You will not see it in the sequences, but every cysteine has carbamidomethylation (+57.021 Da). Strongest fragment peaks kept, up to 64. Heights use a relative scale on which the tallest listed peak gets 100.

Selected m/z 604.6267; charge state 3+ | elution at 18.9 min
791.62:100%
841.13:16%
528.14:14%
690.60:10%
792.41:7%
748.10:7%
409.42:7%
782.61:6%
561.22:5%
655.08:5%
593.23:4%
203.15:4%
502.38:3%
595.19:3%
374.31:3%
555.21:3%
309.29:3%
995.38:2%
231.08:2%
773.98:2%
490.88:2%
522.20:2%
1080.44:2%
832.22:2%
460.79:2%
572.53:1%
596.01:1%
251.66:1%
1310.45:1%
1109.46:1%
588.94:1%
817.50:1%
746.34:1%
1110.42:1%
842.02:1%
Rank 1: MVSDAAKYEAEDKAQR
Est. probability: 99%
Modified residues: none
Monoisotopic mass: 1810.8520 Da
Precursor error: +3.5 ppm
Bonds covered: 10 of 15
Source protein: Heat shock protein 70 (Tb11.01.3110, Q383E5)
Location: 521-536
Protein's organism: Trypanosoma brucei
Precursor neutral mass: 1810.858 Da
Order not fixed by the main ion series: A6-K7, Y8-E9, A10-E11, A14-R16
Fragment assignments:
a2	203.15
b2	231.08
y5 2+	309.29
y3	374.31
y7 2+	409.42
y4	502.38
y14 3+	528.14
y15 3+	561.22
y11 2+	655.08
y12 2+	690.60
y13 2+	748.10
y14-H2O 2+	782.61
y14 2+	791.62
y15 2+	841.13
b9	995.38
y9	1109.46
y9 iso1	1110.42

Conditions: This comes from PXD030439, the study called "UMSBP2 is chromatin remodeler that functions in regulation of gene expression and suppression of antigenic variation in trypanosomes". Sample from Trypanosoma brucei. Sample conditions: material: cell lysate; treatment: affinity pull-down with TbUMSBP2 bait; extract: high-salt eluate, SDS-PAGE gel band, tryptic digest. The protease used was trypsin. MS instrument: LTQ Orbitrap | fragmentation: CID. The fragment scans are low resolution (about ±0.5 m/z).